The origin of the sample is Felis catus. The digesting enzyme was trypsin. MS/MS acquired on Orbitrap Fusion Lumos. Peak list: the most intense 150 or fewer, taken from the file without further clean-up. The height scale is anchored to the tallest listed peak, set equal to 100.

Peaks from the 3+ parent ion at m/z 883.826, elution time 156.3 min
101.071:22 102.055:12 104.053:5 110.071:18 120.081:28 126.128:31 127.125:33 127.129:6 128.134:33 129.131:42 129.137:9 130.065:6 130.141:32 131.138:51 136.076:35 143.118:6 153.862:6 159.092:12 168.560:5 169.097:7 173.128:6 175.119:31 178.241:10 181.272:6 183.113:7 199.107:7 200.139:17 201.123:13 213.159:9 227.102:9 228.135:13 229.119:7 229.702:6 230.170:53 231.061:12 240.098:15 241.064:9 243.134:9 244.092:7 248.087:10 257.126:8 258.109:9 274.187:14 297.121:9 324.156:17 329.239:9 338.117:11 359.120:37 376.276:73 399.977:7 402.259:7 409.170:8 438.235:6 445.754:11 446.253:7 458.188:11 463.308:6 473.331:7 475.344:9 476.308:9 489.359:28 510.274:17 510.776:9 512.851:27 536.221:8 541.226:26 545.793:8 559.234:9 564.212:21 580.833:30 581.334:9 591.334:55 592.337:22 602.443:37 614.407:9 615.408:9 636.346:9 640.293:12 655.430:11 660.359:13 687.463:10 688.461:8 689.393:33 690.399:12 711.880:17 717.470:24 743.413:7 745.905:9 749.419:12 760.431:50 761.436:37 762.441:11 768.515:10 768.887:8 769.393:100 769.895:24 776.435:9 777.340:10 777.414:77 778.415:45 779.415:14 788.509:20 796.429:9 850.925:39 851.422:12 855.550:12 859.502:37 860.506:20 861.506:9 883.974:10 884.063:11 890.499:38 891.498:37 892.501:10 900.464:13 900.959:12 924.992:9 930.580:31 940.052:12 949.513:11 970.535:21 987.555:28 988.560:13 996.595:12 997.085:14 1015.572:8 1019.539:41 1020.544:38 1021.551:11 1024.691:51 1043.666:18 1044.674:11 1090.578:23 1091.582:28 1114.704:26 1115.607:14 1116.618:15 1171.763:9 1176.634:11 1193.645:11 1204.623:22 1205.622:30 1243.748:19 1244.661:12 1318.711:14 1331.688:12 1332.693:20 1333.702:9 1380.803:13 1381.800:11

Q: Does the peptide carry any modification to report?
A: Yes (a TMT 6/10/11-plex tag on K24).

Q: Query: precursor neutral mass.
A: 2648.456 Da. Working: subtract the proton mass 1.00728 from the m/z, then multiply by 3.

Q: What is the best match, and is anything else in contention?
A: DDQVTVIGAGVTLHEALAAADLLK(tmt)
Confidence: 99%
Competing matches: n/a

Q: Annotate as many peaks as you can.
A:
immonium Q: 101.071
immonium E: 102.055
immonium H: 110.071
reporter: 126.128
reporter: 127.125
reporter: 127.129
reporter: 128.134
reporter: 129.131
reporter: 129.137
reporter: 130.141
reporter: 131.138
internal AGV: 228.135
intact tag: 230.170
b2: 231.061
internal AAD: 258.109
b3: 359.120
y1: 376.276
b4: 458.188
y2: 489.359
b5-18: 541.226
b5: 559.234
y3: 602.443
b6-18: 640.293
y4: 717.470
y5: 788.509
y7: 930.580
y17^2: 940.052
y18^2: 996.595
y8: 1043.666
y8 iso1: 1044.674
y9: 1114.704
y10: 1243.748
y11: 1380.803
y11 iso1: 1381.800

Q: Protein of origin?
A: Transketolase (TKT, A0ABI7YVR3), residues 563 to 586.

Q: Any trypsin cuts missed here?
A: Missed cleavages: none.

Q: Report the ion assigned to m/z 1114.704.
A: mz=1114.704; ion=y9; description=the last 9 residues (ALAAADLLK), charge 1+